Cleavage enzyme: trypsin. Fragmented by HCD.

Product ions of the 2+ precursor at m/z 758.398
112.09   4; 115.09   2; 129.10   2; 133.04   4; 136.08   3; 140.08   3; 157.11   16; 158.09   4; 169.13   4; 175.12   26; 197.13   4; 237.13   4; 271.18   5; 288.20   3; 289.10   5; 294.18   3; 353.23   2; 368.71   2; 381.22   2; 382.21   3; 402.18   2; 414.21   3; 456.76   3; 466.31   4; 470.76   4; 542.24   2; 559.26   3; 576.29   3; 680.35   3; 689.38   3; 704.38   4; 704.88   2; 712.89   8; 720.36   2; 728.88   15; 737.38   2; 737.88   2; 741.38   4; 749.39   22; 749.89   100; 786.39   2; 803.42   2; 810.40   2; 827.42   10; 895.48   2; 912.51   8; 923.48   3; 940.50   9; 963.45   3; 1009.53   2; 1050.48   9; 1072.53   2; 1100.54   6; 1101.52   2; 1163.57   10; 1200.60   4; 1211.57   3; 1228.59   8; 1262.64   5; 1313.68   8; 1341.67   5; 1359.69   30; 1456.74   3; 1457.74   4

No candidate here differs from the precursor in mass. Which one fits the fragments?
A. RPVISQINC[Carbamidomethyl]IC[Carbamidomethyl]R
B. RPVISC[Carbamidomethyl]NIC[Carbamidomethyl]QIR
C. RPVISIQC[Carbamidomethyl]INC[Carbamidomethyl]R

Option B. Looking at matched b and y ions, we get 10 for A, 20 for B and 10 for C.

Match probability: 99%
Labelled peaks: 112.09 immonium R-NH3, 133.04 immonium C(cam), 157.11 y1-H2O, 158.09 y1-NH3, 169.13 PV-CO internal, 175.12 y1, 197.13 PV internal, 237.13 b2-NH3, 271.18 y2-NH3, 288.20 y2, 289.10 C[Carbamidomethyl]Q internal, 353.23 b3, 402.18 IC[Carbamidomethyl]Q internal, 414.21 b7++, 466.31 b4, 470.76 b8++, 559.26 y4-NH3, 576.29 y4, 680.35 y11++, 689.38 y5, 749.39 parent-H2O++, 749.89 parent-NH3++, 786.39 y6-NH3, 803.42 y6, 810.40 b7-NH3, 827.42 b7, 912.51 a8, 923.48 b8-NH3, 940.50 b8, 963.45 y7, 1050.48 y8, 1100.54 b9, 1163.57 y9, 1200.60 a10, 1211.57 b10-NH3, 1228.59 b10, 1262.64 y10, 1313.68 a11, 1341.67 b11, 1359.69 y11